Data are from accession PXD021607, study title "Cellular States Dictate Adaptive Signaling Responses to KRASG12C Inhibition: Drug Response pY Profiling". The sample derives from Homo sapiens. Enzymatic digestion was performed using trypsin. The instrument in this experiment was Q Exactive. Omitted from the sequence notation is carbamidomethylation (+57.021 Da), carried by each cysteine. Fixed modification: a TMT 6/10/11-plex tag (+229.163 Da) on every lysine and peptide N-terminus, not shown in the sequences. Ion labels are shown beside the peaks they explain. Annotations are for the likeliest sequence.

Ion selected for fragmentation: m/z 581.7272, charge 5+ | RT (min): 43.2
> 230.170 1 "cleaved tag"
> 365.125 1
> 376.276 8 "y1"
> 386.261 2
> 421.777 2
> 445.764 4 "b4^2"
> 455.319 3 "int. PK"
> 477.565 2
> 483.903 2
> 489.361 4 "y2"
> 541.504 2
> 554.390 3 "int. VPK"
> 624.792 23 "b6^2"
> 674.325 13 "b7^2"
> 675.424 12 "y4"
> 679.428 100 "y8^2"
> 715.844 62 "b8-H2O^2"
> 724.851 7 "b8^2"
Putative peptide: MKGDY[Phospho]DVTVPKVEGEIK (99%)
Calculated mass: 2903.5891 Da
Explained intensity: 95%
Bond coverage: 8 of 16
Protein match: Neuroblast differentiation-associated protein AHNAK (AHNAK, Q09666)
Position in protein: 1465-1481